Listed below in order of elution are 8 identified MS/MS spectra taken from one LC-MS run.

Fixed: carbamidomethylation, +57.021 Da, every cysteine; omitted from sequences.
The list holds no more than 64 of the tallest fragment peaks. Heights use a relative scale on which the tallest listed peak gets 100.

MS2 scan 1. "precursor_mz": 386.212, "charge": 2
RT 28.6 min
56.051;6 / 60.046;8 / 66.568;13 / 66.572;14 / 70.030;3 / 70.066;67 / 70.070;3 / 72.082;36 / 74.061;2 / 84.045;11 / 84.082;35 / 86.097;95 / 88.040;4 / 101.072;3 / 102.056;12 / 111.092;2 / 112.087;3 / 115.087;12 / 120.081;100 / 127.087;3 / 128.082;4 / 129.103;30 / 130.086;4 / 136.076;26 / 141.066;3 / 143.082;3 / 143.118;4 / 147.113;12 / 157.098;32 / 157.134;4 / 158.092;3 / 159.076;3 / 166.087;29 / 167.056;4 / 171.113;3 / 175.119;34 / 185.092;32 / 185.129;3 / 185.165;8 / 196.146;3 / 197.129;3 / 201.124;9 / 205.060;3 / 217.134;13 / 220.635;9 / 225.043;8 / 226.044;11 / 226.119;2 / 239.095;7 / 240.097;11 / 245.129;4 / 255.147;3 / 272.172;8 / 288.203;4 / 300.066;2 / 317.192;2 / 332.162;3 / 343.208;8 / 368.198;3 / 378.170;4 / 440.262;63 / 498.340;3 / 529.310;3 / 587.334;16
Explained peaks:
m/z 175.12: y1 +R
m/z 272.17: y2 +P
m/z 343.21: y3 +A
m/z 440.26: y4 +P
m/z 220.64: y4 2+
m/z 587.33: y5 +F
m/z 185.09: b2 +SP
m/z 332.16: b3 +F
m/z 158.09: y1-NH3
m/z 255.15: y2-NH3
m/z 60.05: a1
m/z 157.10: a2
m/z 217.13: internal PF-CO
m/z 245.13: internal PF
m/z 70.07: P immonium
m/z 112.09: R-NH3 immonium
m/z 120.08: F immonium
Putative peptide: SPFPAPR (0.99)
Modified residues: none; Order taken from the database: S1-P2

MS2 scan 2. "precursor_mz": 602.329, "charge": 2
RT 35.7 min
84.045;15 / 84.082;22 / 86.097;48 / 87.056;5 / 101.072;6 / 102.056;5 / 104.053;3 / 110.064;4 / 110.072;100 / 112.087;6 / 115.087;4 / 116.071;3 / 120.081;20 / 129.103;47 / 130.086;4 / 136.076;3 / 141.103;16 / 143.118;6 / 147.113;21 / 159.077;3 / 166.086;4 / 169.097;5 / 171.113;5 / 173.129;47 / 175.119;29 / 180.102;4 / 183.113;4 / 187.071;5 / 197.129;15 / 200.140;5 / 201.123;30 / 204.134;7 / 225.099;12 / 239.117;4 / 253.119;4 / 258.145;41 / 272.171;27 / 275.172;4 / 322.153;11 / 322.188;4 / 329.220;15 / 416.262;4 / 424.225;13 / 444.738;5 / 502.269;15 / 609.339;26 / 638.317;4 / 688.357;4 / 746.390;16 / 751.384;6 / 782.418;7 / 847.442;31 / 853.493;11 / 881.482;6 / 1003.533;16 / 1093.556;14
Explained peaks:
m/z 175.12: y1 +R
m/z 322.19: y2 +F
m/z 609.34: y5 +STV
m/z 746.39: y6 +H
m/z 847.44: y7 +T
m/z 424.23: y7 2+
m/z 1003.53: y9 +GV
m/z 502.27: y9 2+
m/z 201.12: b2 +SL
m/z 258.15: b3 +G
m/z 183.11: b2-H2O
m/z 173.13: a2
m/z 143.12: internal LG-CO
m/z 171.11: internal LG
m/z 225.10: internal HS
m/z 86.10: L/I immonium
m/z 110.07: H immonium
m/z 112.09: R-NH3 immonium
m/z 120.08: F immonium
Putative peptide: SLGVTHSTVFR (0.99)
Modified residues: none; Order taken from the database: S1-L2, S7-V9

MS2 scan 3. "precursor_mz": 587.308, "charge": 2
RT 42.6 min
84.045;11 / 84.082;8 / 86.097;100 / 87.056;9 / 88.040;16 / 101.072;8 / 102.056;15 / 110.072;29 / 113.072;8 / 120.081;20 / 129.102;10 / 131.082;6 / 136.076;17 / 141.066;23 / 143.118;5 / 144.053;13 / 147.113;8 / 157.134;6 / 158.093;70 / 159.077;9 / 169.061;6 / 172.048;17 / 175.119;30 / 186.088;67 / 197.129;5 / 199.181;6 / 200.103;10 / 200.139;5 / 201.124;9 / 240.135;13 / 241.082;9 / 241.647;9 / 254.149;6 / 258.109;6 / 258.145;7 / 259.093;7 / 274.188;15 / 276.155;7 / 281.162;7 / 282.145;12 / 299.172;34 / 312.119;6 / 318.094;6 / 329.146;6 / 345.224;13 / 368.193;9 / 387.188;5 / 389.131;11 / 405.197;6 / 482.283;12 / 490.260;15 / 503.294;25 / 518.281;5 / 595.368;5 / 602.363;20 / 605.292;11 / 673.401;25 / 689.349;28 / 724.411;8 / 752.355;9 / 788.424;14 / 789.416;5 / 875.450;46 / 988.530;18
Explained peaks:
m/z 147.11: y1 +K
m/z 276.16: y2 +E
m/z 405.20: y3 +E
m/z 518.28: y4 +L
m/z 689.35: y6 +GN
m/z 788.42: y7 +V
m/z 875.45: y8 +S
m/z 988.53: y9 +L
m/z 186.09: b2 +NA
m/z 299.17: b3 +L
m/z 129.10: y1-H2O
m/z 258.15: y2-H2O
m/z 387.19: y3-H2O
m/z 169.06: b2-NH3
m/z 281.16: b3-H2O
m/z 282.15: b3-NH3
m/z 368.19: b4-H2O
m/z 87.06: a1
m/z 158.09: a2
m/z 201.12: internal LS
m/z 241.08: internal EE-H2O
m/z 259.09: internal EE
m/z 84.05: E-H2O immonium
m/z 84.08: K-NH3 immonium
m/z 86.10: L/I immonium
m/z 102.06: E immonium
Putative peptide: NALSVGNLEEK (0.99)
Modified residues: none; Order taken from the database: N1-A2, G6-N7

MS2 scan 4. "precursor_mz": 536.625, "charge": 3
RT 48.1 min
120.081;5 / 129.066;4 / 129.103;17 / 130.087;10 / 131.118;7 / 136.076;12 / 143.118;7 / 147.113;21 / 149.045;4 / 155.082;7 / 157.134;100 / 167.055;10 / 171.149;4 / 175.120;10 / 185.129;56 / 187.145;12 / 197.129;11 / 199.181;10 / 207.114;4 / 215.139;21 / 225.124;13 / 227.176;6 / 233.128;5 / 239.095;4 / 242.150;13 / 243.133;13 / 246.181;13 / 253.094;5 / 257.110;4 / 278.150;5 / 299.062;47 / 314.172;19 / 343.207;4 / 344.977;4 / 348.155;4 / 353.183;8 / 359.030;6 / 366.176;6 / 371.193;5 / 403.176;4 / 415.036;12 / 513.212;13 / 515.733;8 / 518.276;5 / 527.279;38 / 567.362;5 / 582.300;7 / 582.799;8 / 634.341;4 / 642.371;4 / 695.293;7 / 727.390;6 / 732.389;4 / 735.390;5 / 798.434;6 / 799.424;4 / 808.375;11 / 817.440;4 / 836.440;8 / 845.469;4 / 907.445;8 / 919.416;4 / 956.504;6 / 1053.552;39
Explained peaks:
m/z 147.11: y1 +K
m/z 246.18: y2 +V
m/z 567.36: y5 +HAI
m/z 727.39: y6 +C
m/z 798.43: y7 +A
m/z 956.50: y9 +GT
m/z 1053.55: y10 +P
m/z 527.28: y10 2+
m/z 185.13: b2 +AL
m/z 314.17: b3 +E
m/z 129.10: y1-H2O
m/z 130.09: y1-NH3
m/z 518.28: y10-H2O 2+
m/z 582.30: y11-H2O 2+
m/z 582.80: y11-NH3 2+
m/z 157.13: a2
m/z 155.08: internal PG
m/z 215.14: internal LE-CO
m/z 225.12: internal LE-H2O
m/z 242.15: internal LQ
m/z 243.13: internal LE
m/z 353.18: internal ELQ-H2O
m/z 371.19: internal ELQ
Putative peptide: ALELQPGTACHAIVK (0.99)
Modified residues: only the fixed ones; Order taken from the database: A1-L2, L4-Q5, G7-T8, H11-I13

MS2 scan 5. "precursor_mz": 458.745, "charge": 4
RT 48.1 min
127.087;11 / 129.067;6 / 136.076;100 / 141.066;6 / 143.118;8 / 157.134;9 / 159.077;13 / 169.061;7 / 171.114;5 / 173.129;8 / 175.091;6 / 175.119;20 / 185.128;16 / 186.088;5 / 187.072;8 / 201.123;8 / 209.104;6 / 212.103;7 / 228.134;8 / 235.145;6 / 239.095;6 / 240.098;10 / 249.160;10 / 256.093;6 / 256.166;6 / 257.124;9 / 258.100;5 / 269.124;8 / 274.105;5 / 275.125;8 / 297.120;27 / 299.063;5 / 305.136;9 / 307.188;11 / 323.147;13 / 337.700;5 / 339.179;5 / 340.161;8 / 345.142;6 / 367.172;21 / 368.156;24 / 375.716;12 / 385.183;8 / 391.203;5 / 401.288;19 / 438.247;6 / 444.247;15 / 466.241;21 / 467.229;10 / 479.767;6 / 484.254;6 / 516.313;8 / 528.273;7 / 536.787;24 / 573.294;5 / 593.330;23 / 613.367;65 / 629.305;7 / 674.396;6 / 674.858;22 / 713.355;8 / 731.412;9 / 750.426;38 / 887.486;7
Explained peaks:
m/z 175.12: y1 +R
m/z 401.29: y3 +IL
m/z 516.31: y4 +D
m/z 613.37: y5 +P
m/z 307.19: y5 2+
m/z 750.43: y6 +H
m/z 375.72: y6 2+
m/z 887.49: y7 +H
m/z 444.25: y7 2+
m/z 479.77: y8 2+ +A
m/z 536.79: y9 2+ +N
m/z 593.33: y10 2+ +L
m/z 674.86: y11 2+ +Y
m/z 186.09: b2 +QG
m/z 257.12: b3 +A
m/z 385.18: b5 +GA
m/z 484.25: b6 +V
m/z 528.27: y9-NH3 2+
m/z 169.06: b2-NH3
m/z 240.10: b3-NH3
m/z 297.12: b4-NH3
m/z 367.17: b5-H2O
m/z 368.16: b5-NH3
m/z 466.24: b6-H2O
m/z 467.23: b6-NH3
m/z 629.31: b7-H2O
m/z 129.07: internal GA
m/z 143.12: internal AV-CO
m/z 171.11: internal AV
m/z 209.10: internal AH
m/z 228.13: internal LN
m/z 275.13: internal HH
m/z 323.15: internal NAH
m/z 136.08: Y immonium
Putative peptide: QGAGAVYLNAHHPDILR (0.99)
Modified residues: none; Order taken from the database: Q1-G2, G4-A5

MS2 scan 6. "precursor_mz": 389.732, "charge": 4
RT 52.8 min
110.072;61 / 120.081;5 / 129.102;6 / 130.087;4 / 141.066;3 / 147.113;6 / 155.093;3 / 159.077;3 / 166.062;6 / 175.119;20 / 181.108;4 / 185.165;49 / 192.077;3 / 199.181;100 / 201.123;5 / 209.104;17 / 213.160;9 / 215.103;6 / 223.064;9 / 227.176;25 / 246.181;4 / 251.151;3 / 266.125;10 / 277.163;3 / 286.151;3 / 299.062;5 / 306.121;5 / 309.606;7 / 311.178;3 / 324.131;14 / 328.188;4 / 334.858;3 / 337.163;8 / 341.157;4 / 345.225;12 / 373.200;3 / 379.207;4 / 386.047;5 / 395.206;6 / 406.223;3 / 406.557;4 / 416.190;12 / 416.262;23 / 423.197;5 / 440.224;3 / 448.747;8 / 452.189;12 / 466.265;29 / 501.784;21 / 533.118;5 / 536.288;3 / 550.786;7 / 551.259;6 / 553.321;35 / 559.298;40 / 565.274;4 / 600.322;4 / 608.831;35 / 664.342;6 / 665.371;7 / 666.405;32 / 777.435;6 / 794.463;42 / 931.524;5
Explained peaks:
m/z 175.12: y1 +R
m/z 345.23: y3 +GI
m/z 416.26: y4 +A
m/z 553.32: y5 +H
m/z 277.16: y5 2+
m/z 666.41: y6 +I
m/z 794.46: y7 +Q
m/z 931.52: y8 +H
m/z 466.27: y8 2+
m/z 311.18: y8 3+
m/z 501.78: y9 2+ +A
m/z 334.86: y9 3+
m/z 559.30: y10 2+ +D
m/z 373.20: y10 3+
m/z 608.83: y11 2+ +V
m/z 406.22: y11 3+
m/z 665.37: y12 2+ +I
m/z 227.18: b2 +II
m/z 777.44: y7-NH3
m/z 550.79: y10-NH3 2+
m/z 600.32: y11-NH3 2+
m/z 199.18: a2
m/z 181.11: internal AH-CO
m/z 185.17: internal IV-CO
m/z 209.10: internal AH
m/z 213.16: internal IV
m/z 215.10: internal VD
m/z 251.15: internal IH
m/z 266.13: internal HQ
m/z 324.13: internal DAH
m/z 328.19: internal IVD
m/z 337.16: internal AHQ
m/z 379.21: internal HQI
m/z 423.20: internal VDAH
m/z 452.19: internal DAHQ
m/z 110.07: H immonium
m/z 406.56: y11 3+ isotope
Putative peptide: IIIVDAHQIHAGIR (0.99)
Modified residues: none; Order taken from the database: G12-I13

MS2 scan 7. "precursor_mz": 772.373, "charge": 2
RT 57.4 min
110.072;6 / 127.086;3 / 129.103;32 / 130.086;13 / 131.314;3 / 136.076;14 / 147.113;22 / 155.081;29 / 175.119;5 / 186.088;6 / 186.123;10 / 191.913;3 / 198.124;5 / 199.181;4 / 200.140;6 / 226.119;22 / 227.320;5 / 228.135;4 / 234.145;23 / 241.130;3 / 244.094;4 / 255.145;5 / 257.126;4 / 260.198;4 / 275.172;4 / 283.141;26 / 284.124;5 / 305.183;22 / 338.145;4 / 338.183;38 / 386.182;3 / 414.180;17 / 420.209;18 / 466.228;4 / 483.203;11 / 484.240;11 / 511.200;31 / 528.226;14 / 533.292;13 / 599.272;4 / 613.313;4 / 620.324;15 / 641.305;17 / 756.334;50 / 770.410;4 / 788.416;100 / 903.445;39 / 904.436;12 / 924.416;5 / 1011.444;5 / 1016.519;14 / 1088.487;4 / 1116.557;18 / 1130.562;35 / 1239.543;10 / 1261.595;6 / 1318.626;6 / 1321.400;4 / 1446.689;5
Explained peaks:
m/z 147.11: y1 +K
m/z 234.15: y2 +S
m/z 305.18: y3 +A
m/z 420.21: y4 +D
m/z 533.29: y5 +L
m/z 620.32: y6 +S
m/z 788.42: y8 +PA
m/z 903.45: y9 +D
m/z 1016.52: y10 +I
m/z 1130.56: y11 +N
m/z 1261.60: y12 +M
m/z 1318.63: y13 +G
m/z 1446.69: y15 +GA
m/z 155.08: b2 +PG
m/z 226.12: b3 +A
m/z 283.14: b4 +G
m/z 414.18: b5 +M
m/z 528.23: b6 +N
m/z 641.31: b7 +I
m/z 756.33: b8 +D
m/z 924.42: b10 +PA
m/z 1011.44: b11 +S
m/z 1239.54: b13 +LD
m/z 129.10: y1-H2O
m/z 130.09: y1-NH3
m/z 770.41: y8-H2O
m/z 511.20: b6-NH3
m/z 127.09: a2
m/z 198.12: a3
m/z 255.15: a4
m/z 386.18: a5
m/z 613.31: a7
m/z 186.09: internal GAG
m/z 200.14: internal NI-CO
m/z 228.14: internal NI
m/z 284.12: internal DPA
m/z 484.24: internal PASLD
Putative peptide: PGAGMNIDPASLDASK (0.90)
Modified residues: none; Order taken from the database: P9-A10

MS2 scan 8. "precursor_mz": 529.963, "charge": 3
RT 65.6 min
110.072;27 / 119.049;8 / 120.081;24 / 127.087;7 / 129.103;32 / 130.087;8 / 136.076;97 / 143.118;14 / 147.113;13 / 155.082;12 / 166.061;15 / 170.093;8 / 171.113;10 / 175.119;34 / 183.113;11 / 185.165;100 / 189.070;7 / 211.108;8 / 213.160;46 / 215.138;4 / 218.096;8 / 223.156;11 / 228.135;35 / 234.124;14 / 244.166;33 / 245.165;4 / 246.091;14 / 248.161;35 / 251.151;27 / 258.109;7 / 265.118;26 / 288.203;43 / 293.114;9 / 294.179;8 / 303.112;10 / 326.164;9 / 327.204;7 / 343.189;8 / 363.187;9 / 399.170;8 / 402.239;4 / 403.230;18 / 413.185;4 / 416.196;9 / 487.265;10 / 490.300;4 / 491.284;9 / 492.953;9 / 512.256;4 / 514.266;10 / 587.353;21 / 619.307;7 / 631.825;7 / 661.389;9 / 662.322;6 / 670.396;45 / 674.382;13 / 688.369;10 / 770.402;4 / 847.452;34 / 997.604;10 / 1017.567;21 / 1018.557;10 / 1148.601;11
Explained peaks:
m/z 147.11: y1 +K
m/z 248.16: y2 +T
m/z 363.19: y3 +D
m/z 491.28: y4 +K
m/z 661.39: y6 +AV
m/z 847.45: y8 +GE
m/z 1017.57: y10 +GI
m/z 1148.60: y11 +M
m/z 631.83: y12 2+ +N
m/z 688.37: y13 2+ +L
m/z 213.16: b2 +IV
m/z 129.10: y1-H2O
m/z 130.09: y1-NH3
m/z 185.17: a2
m/z 228.14: internal GIG
m/z 258.11: internal GEA
m/z 303.11: internal NMG
m/z 327.20: internal VLN
m/z 416.20: internal LNMG
Putative peptide: IVLNMGIGEAVKDTK (0.99)
Modified residues: none; Order taken from the database: I1-V2, G6-I7, G8-E9, A10-V11

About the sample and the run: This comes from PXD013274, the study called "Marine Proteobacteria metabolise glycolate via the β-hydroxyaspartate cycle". The origin of the sample is Paracoccus denitrificans PD1222. The sample: strain: PD1222; material: cells; time: mid-exponential phase; extract: SDS lysate, tryptic peptides (SP3). The peptides result from digestion with trypsin. Run on Q Exactive.